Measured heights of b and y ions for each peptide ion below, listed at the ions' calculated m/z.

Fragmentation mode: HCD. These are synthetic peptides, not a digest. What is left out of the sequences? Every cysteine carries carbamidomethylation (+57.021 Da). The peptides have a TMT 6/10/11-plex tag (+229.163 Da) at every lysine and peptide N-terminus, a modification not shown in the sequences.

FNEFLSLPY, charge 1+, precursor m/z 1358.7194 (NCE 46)
279.134 6 y2
377.239 50 b1
491.282 70 b2
592.334 100 y5
620.324 95 b3
739.403 38 y6
767.393 22 b4
880.477 3 b5

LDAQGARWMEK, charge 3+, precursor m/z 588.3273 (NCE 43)
343.254 36 b1
376.276 81 y1
458.281 100 b2
471.272 20 b7^2+
489.773 3 y5^2+
505.318 50 y2
525.292 2 y6^2+
529.318 31 b3
553.803 4 y7^2+
564.312 2 b8^2+
617.832 2 y8^2+
629.832 3 b9^2+
636.359 44 y3
653.350 36 y9^2+
657.377 23 b4
694.353 5 b10^2+
710.864 8 y10^2+
714.398 24 b5
785.435 12 b6
822.438 24 y4

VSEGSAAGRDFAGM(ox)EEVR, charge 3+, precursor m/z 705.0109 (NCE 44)
175.119 88 y1
274.187 100 y2
329.239 31 b1
340.158 1 y5^2+
403.230 18 y3
416.271 15 b2
522.785 6 b9^2+
532.273 17 y4
545.313 20 b3
580.299 21 b10^2+
602.335 20 b4
613.285 1 y10^2+
653.833 5 b11^2+
689.367 48 b5
717.862 21 b13^2+
736.329 2 y6
760.404 34 b6
807.367 1 y7
831.441 17 b7
888.462 15 b8
920.423 3 b16^2+

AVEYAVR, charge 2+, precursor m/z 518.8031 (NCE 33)
175.119 100 y1
274.187 3 y2
301.207 20 b1
345.224 3 y3
400.276 14 b2
508.288 36 y4
529.318 44 b3
637.330 8 y5
692.382 38 b4
736.399 18 y6
763.419 85 b5
862.487 33 b6

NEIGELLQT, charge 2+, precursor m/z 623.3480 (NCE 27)
120.066 2 y1
248.124 13 y2
361.208 2 y3
473.256 3 b2
586.340 10 b3
643.361 5 b4
772.404 64 b5
885.488 100 b6
998.572 72 b7
1126.631 1 b8

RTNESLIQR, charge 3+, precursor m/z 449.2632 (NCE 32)
175.119 81 y1
193.639 6 b1^2+
208.634 2 y3^2+
244.163 4 b2^2+
265.176 2 y4^2+
301.185 8 b3^2+
303.178 26 y2
365.706 24 b4^2+
409.222 42 b5^2+
416.262 62 y3
465.764 100 b6^2+
487.319 3 b2
522.306 75 b7^2+
529.346 50 y4
586.335 51 b8^2+
601.362 3 b3
616.378 68 y5
730.405 4 b4
745.420 17 y6
817.437 11 b5
859.463 10 y7
930.521 30 b6
960.511 8 y8
1043.605 9 b7

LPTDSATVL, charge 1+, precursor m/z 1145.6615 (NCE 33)
343.254 100 b1
440.307 4 b2
541.355 10 b3
656.382 79 b4
743.414 21 b5
803.415 18 y8
814.451 28 b6
915.498 41 b7
1014.567 23 b8

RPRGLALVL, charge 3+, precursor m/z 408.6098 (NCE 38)
132.102 15 y1
231.170 3 y2
320.216 2 b3^2+
344.254 2 y3
348.727 2 b4^2+
386.271 2 b1
405.269 14 b5^2+
419.779 3 y8^2+
440.788 68 b6^2+
483.324 100 b2
497.330 34 b7^2+
546.864 2 b8^2+
809.531 1 b5
880.568 3 b6
993.652 1 b7